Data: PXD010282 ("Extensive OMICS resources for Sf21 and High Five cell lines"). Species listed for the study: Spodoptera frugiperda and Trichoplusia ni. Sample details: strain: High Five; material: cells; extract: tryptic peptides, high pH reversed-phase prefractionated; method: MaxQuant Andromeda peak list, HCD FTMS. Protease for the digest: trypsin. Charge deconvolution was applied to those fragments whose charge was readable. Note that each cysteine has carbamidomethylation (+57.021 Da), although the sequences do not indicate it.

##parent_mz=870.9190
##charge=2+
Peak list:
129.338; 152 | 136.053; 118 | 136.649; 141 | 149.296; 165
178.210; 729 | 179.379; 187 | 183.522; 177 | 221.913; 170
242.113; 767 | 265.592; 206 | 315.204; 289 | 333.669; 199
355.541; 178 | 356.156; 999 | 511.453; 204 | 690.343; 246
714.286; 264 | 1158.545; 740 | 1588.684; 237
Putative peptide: (ac)-AQNINPHYASSSNPAK (confidence 90%)
Chemical formula: C74H113N23O26 | Calculated monoisotopic mass: 1739.8227 Da | Mass error: +0.4 ppm | Share of listed intensity explained: 49% | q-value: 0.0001 | Residues the ladder does not order: A1-Q2, I4-N5, P6-A9, S10-N13, P14-K16
Peak assignments:
  242.113 b2
  315.204 y3
  356.156 b3
  690.343 y7
  1158.545 y11